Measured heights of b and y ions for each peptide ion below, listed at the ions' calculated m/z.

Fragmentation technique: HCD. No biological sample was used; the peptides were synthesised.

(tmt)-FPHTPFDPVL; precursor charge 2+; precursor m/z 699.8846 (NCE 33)
mz 1071.546 intens 0.14 = b7
mz 956.519 intens 0.03 = b6
mz 788.419 intens 0.01 = y7
mz 712.398 intens 0.24 = b4
mz 687.371 intens 0.06 = y6
mz 634.337 intens 0.07 = b9^2
mz 611.350 intens 0.19 = b3
mz 584.803 intens 0.24 = b8^2
mz 536.277 intens 1.00 = b7^2
mz 478.763 intens 0.08 = b6^2
mz 474.291 intens 0.12 = b2
mz 443.250 intens 0.06 = y4
mz 405.229 intens 0.03 = b5^2
mz 377.239 intens 0.20 = b1
mz 328.223 intens 0.39 = y3
mz 231.170 intens 0.08 = y2
mz 132.102 intens 0.01 = y1

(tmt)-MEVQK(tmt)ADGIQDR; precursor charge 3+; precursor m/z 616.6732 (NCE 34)
mz 837.450 intens 0.31 = b11^2
mz 779.937 intens 0.05 = b10^2
mz 774.374 intens 0.06 = y7
mz 744.404 intens 0.07 = y11^2
mz 717.380 intens 0.06 = b4
mz 715.908 intens 0.14 = b9^2
mz 703.337 intens 0.04 = y6
mz 679.883 intens 0.11 = y10^2
mz 659.365 intens 0.25 = b8^2
mz 630.855 intens 1.00 = b7^2
mz 630.349 intens 0.07 = y9^2
mz 589.322 intens 0.46 = b3
mz 588.310 intens 0.91 = y5
mz 573.341 intens 0.10 = b6^2
mz 566.320 intens 0.05 = y8^2
mz 537.823 intens 0.16 = b5^2
mz 531.289 intens 0.02 = y4
mz 490.253 intens 0.20 = b2
mz 418.204 intens 0.03 = y3
mz 361.211 intens 0.14 = b1
mz 290.146 intens 0.04 = y2
mz 175.119 intens 0.95 = y1

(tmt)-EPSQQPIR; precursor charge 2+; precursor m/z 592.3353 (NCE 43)
mz 896.468 intens 0.03 = b6
mz 825.458 intens 1.00 = y7
mz 799.415 intens 0.31 = b5
mz 728.405 intens 0.07 = y6
mz 671.356 intens 0.33 = b4
mz 641.373 intens 0.04 = y5
mz 543.298 intens 0.18 = b3
mz 513.314 intens 0.05 = y4
mz 456.266 intens 0.05 = b2
mz 385.256 intens 0.20 = y3
mz 359.213 intens 0.64 = b1
mz 288.203 intens 0.01 = y2
mz 175.119 intens 0.44 = y1

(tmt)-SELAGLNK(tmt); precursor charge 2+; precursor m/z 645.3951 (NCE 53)
mz 800.472 intens 0.01 = b6
mz 731.461 intens 0.02 = y5
mz 687.387 intens 0.12 = b5
mz 660.424 intens 0.03 = y4
mz 630.366 intens 0.16 = b4
mz 559.329 intens 0.28 = b3
mz 490.319 intens 0.08 = y2
mz 446.245 intens 1.00 = b2
mz 376.276 intens 0.16 = y1
mz 317.202 intens 0.52 = b1

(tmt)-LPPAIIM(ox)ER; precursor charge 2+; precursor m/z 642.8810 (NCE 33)
mz 942.508 intens 0.26 = y8
mz 845.455 intens 0.03 = y7
mz 834.565 intens 0.03 = b6
mz 721.481 intens 0.07 = b5
mz 608.397 intens 0.05 = b4
mz 471.758 intens 0.20 = y8^2
mz 440.307 intens 0.02 = b2
mz 423.231 intens 0.05 = y7^2
mz 343.254 intens 1.00 = b1
mz 304.162 intens 0.02 = y2
mz 175.119 intens 0.11 = y1

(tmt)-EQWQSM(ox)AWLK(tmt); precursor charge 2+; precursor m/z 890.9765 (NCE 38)
mz 1405.677 intens 0.01 = b9
mz 1292.593 intens 0.02 = b8
mz 1108.602 intens 0.01 = y7
mz 1106.514 intens 0.04 = b7
mz 1035.477 intens 0.03 = b6
mz 980.544 intens 0.03 = y6
mz 893.512 intens 0.01 = y5
mz 888.441 intens 0.21 = b5
mz 801.409 intens 0.34 = b4
mz 746.476 intens 0.25 = y4
mz 675.439 intens 0.30 = y3
mz 673.351 intens 0.33 = b3
mz 489.360 intens 0.55 = y2
mz 487.271 intens 0.78 = b2
mz 376.276 intens 1.00 = y1
mz 359.213 intens 0.79 = b1

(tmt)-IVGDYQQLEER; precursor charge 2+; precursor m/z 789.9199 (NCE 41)
mz 1236.585 intens 0.13 = y10
mz 1137.517 intens 0.09 = y9
mz 1080.496 intens 0.03 = y8
mz 1033.552 intens 0.07 = b7
mz 965.469 intens 0.42 = y7
mz 905.493 intens 0.19 = b6
mz 802.405 intens 0.04 = y6
mz 777.434 intens 0.25 = b5
mz 674.347 intens 0.04 = y5
mz 614.371 intens 1.00 = b4
mz 546.288 intens 0.06 = y4
mz 499.344 intens 0.10 = b3
mz 442.323 intens 0.22 = b2
mz 433.204 intens 0.06 = y3
mz 343.254 intens 0.57 = b1
mz 304.162 intens 0.48 = y2
mz 175.119 intens 0.62 = y1

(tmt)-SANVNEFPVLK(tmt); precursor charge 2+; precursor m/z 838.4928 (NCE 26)
mz 1359.783 intens 0.10 = y10
mz 1300.710 intens 0.27 = b10
mz 1288.746 intens 0.14 = y9
mz 1187.626 intens 0.23 = b9
mz 1174.703 intens 0.12 = y8
mz 1075.635 intens 0.37 = y7
mz 991.505 intens 0.78 = b7
mz 961.592 intens 0.16 = y6
mz 844.436 intens 0.62 = b6
mz 832.549 intens 0.42 = y5
mz 715.394 intens 0.22 = b5
mz 685.481 intens 1.00 = y4
mz 601.351 intens 0.35 = b4
mz 588.428 intens 0.02 = y3
mz 502.282 intens 0.30 = b3
mz 489.360 intens 0.32 = y2
mz 388.239 intens 0.16 = b2
mz 376.276 intens 0.58 = y1
mz 317.202 intens 0.14 = b1

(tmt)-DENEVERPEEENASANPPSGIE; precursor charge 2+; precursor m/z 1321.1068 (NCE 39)
mz 1456.675 intens 0.04 = b10
mz 1101.537 intens 0.04 = b7
mz 1084.491 intens 0.10 = y20^2
mz 1070.485 intens 0.08 = b17^2
mz 1021.959 intens 0.45 = b16^2
mz 964.937 intens 0.11 = b15^2
mz 945.436 intens 0.09 = b6
mz 929.419 intens 0.15 = b14^2
mz 885.903 intens 0.09 = b13^2
mz 850.384 intens 0.09 = b12^2
mz 816.394 intens 0.08 = b5
mz 793.363 intens 0.05 = b11^2
mz 717.325 intens 0.19 = b4
mz 599.304 intens 1.00 = y6
mz 588.283 intens 0.07 = b3
mz 502.251 intens 0.24 = y5
mz 474.240 intens 0.09 = b2
mz 405.198 intens 0.04 = y4
mz 345.197 intens 0.18 = b1
mz 148.060 intens 0.04 = y1